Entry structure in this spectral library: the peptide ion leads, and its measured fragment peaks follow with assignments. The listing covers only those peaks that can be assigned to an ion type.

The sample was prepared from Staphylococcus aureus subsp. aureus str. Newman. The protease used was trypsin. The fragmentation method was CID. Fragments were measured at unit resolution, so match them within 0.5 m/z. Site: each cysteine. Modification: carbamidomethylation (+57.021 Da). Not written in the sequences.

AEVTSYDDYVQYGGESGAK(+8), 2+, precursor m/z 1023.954
556.32	0.075 "y6"
613.36	0.380 "y7"
614.29	0.128 "y7 isotope"
766.44	0.094 "b7"
776.43	0.722 "y8"
874.55	0.081 "y16^2+"
904.42	0.972 "y9"
924.21	0.108 "y17^2+"
979.59	0.083 "y18-H2O^2+"
988.65	0.155 "y18^2+"
1003.54	1.000 "y10"
1044.65	0.326 "b9"
1125.54	0.229 "b10-H2O"
1143.54	0.272 "b10"
1166.60	0.215 "y11"
1253.60	0.077 "b11-H2O"
1271.61	0.309 "b11"
1281.64	0.298 "y12"
1396.83	0.536 "y13"
1416.69	0.059 "b12-H2O"
1434.75	0.147 "b12"
1559.86	0.436 "y14"
1646.78	0.255 "y15"
1677.75	0.094 "b15"
Probability: 99%